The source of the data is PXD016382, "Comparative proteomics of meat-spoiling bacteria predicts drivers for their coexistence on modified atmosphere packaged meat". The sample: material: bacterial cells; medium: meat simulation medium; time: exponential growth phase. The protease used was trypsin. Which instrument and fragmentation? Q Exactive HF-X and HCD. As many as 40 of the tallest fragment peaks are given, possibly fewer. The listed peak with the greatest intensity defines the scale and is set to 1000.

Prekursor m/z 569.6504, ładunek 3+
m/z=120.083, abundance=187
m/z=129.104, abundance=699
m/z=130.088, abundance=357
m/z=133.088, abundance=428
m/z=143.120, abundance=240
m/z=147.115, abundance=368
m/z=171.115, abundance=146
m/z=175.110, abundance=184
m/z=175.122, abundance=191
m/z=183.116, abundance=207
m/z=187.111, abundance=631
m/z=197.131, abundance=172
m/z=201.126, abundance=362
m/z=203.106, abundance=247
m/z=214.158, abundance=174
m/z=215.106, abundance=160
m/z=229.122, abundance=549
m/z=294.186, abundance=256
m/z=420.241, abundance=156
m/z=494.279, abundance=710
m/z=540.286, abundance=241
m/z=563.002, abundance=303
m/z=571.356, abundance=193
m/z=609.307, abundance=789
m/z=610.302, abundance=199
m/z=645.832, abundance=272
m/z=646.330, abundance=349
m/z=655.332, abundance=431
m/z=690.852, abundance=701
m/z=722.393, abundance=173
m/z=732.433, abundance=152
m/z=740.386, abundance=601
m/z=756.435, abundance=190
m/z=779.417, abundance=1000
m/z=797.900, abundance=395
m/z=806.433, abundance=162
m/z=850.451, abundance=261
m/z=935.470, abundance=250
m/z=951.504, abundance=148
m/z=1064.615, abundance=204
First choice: KLSEIGQTAGLN[Deamidated]GVYR (prob. 99%)
Modified residues: deamidation on N12
Formula: C74H123N21O25
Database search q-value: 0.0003
Observed mass: 1705.929 Da
Order not fixed by the main ion series: K1-I5, G13-Y15
Peaks accounted for:
m/z=120.083, abundance=187, annotation=unknown
m/z=129.104, abundance=699, annotation=unknown
m/z=130.088, abundance=357, annotation=unknown
m/z=133.088, abundance=428, annotation=unknown
m/z=143.120, abundance=240, annotation=unknown
m/z=147.115, abundance=368, annotation=unknown
m/z=171.115, abundance=146, annotation=unknown
m/z=175.110, abundance=184, annotation=unknown
m/z=175.122, abundance=191, annotation=y1
m/z=183.116, abundance=207, annotation=unknown
m/z=187.111, abundance=631, annotation=unknown
m/z=197.131, abundance=172, annotation=unknown
m/z=201.126, abundance=362, annotation=unknown
m/z=203.106, abundance=247, annotation=unknown
m/z=214.158, abundance=174, annotation=unknown
m/z=215.106, abundance=160, annotation=unknown
m/z=229.122, abundance=549, annotation=unknown
m/z=294.186, abundance=256, annotation=unknown
m/z=420.241, abundance=156, annotation=b8-H2O++
m/z=494.279, abundance=710, annotation=y4
m/z=540.286, abundance=241, annotation=y10++
m/z=563.002, abundance=303, annotation=unknown
m/z=571.356, abundance=193, annotation=b5
m/z=609.307, abundance=789, annotation=y5
m/z=610.302, abundance=199, annotation=unknown
m/z=645.832, abundance=272, annotation=unknown
m/z=646.330, abundance=349, annotation=unknown
m/z=655.332, abundance=431, annotation=unknown
m/z=690.852, abundance=701, annotation=unknown
m/z=722.393, abundance=173, annotation=y6
m/z=732.433, abundance=152, annotation=unknown
m/z=740.386, abundance=601, annotation=unknown
m/z=756.435, abundance=190, annotation=b7
m/z=779.417, abundance=1000, annotation=y7
m/z=797.900, abundance=395, annotation=unknown
m/z=806.433, abundance=162, annotation=unknown
m/z=850.451, abundance=261, annotation=y8
m/z=935.470, abundance=250, annotation=unknown
m/z=951.504, abundance=148, annotation=y9
m/z=1064.615, abundance=204, annotation=unknown